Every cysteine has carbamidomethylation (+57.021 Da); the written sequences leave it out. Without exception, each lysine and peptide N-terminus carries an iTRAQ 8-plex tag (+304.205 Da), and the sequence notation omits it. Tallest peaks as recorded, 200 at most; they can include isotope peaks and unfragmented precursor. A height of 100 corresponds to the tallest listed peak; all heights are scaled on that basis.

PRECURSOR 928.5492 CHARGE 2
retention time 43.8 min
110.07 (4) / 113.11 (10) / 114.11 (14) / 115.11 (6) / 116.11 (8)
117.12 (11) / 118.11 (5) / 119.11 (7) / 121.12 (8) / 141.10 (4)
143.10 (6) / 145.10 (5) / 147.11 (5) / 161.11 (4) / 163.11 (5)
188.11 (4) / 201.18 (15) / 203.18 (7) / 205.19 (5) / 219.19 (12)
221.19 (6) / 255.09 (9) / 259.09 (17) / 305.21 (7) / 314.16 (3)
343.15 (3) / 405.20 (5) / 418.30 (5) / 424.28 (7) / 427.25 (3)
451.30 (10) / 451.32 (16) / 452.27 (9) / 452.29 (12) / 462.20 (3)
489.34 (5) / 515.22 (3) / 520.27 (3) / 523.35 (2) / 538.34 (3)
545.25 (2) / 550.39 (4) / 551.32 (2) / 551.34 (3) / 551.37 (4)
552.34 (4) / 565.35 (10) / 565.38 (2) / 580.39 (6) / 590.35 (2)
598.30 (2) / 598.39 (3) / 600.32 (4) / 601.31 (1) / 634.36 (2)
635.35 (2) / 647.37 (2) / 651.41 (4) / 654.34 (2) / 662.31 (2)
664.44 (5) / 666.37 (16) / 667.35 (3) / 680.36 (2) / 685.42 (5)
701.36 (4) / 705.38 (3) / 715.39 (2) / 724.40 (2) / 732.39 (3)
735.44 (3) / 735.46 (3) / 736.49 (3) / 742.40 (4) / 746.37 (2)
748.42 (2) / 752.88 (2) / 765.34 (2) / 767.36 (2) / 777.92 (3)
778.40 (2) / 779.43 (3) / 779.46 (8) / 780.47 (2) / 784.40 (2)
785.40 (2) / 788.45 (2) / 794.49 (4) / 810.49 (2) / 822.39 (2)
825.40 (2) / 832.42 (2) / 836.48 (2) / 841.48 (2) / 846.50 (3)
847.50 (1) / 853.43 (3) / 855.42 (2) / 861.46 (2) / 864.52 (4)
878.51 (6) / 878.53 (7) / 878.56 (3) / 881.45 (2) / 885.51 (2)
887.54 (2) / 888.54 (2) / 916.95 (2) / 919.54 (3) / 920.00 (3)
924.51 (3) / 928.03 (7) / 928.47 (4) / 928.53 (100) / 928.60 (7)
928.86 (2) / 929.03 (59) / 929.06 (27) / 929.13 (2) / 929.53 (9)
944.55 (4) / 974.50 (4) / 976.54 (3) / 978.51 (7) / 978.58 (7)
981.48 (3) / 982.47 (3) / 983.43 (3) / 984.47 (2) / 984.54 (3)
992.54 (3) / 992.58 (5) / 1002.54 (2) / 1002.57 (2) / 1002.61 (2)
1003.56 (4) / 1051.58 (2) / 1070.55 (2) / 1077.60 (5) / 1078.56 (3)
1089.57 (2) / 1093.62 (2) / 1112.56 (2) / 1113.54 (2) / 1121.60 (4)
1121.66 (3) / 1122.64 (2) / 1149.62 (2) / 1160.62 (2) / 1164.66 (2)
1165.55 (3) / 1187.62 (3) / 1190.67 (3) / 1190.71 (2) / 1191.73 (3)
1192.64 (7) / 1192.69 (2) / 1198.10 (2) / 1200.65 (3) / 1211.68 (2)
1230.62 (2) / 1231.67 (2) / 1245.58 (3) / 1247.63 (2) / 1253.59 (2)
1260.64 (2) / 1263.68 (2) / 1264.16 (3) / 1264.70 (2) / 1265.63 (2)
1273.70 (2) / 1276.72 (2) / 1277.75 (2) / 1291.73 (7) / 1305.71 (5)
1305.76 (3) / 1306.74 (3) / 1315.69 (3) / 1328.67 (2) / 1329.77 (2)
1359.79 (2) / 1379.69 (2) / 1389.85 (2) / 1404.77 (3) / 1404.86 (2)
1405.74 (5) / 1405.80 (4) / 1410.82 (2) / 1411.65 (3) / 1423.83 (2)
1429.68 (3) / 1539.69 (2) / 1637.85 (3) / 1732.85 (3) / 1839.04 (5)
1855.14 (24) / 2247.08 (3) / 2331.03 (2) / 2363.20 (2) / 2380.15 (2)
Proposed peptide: FVDLVNEAVNK
Confidence: very high
PTMs: only the fixed ones
Calculated mass: 1855.0665 Da
Precursor error: +9.4 ppm
Share of listed intensity explained: 32%
Bonds covered: 10 of 10
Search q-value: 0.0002
Precursor neutral mass: 1855.084 Da
Annotated peaks:
ion	m/z
reporter ion	113.11
reporter ion	114.11
reporter ion	115.11
reporter ion	116.11
reporter ion	117.12
reporter ion	118.11
reporter ion	119.11
reporter ion	121.12
whole tag	305.21
a1	424.28
VDLV internal	427.25
y1	451.32
b1	452.29
a2	523.35
b2	551.34
y3	664.44
b3	666.37
y4	735.46
b4	779.46
b4 iso1	780.47
y5-H2O	846.50
y5	864.52
b5	878.53
prec-H2O^2	919.54
prec^2	928.53
b6	992.58
y7	1077.60
a7	1093.62
b7	1121.60
y8	1190.71
b8	1192.64
b9-H2O	1273.70
b9	1291.73
y9	1305.71
b10	1405.74

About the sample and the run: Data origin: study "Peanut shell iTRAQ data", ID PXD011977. organism=Arachis hypogaea. Experimental condition: run type: fraction series; material: shell; extract: high-pH reversed-phase peptide fraction; itraq channels: mixed treatment conditions. Proteins were digested with trypsin. Tandem mass spectra were obtained on TripleTOF 5600.